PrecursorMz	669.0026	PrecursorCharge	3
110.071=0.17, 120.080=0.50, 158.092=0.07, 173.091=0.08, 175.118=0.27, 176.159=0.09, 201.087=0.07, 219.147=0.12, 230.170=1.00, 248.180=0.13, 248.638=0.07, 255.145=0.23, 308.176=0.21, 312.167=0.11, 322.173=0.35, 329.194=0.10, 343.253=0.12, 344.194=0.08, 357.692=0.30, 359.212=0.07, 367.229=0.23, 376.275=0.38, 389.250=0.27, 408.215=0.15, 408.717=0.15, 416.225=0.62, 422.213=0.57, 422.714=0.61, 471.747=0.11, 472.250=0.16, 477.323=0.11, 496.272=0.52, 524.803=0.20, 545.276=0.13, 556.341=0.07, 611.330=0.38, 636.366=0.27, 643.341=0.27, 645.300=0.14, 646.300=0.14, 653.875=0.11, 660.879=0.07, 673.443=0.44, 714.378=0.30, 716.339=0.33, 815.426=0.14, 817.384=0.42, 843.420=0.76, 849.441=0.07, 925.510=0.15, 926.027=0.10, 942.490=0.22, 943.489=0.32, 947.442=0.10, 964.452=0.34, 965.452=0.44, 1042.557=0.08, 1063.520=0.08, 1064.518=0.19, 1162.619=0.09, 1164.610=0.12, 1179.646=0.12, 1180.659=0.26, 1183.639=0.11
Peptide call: [TMT6plex]-HEFAEVVFTANDSGPR (99%)
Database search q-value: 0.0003
Measured neutral mass: 2003.986 Da
Termini: one end was not made by the enzyme
Labelled peaks: y1 at 175.118; y3 at 329.194; y4 at 416.225; y6 at 645.300; y7 at 716.339; y8 at 817.384; y9 at 964.452; y10 at 1063.520; b1 at 367.229; b2 at 496.272; b2^2 at 248.638; b3 at 643.341; b3^2 at 322.173; b4 at 714.378; b4^2 at 357.692; b5 at 843.420; b5^2 at 422.213; b6 at 942.490; b6^2 at 471.747; y1-17 at 158.092; y2-17 at 255.145; y3-17 at 312.167; a5 at 815.426; int. TA at 173.091; int. AE at 201.087; imm(H) at 110.071; imm(F) at 120.080; intact tag at 230.170; b5^2+i at 422.714

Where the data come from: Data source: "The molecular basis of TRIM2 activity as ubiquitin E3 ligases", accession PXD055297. Organisms in this study: Homo sapiens and Mus musculus. Sample conditions: method: TMT isobaric labelling, high pH reversed-phase fractionation, nanoLC-MS/MS DDA; fraction: fraction 11. The digest was prepared with trypsin. Frag. method: HCD.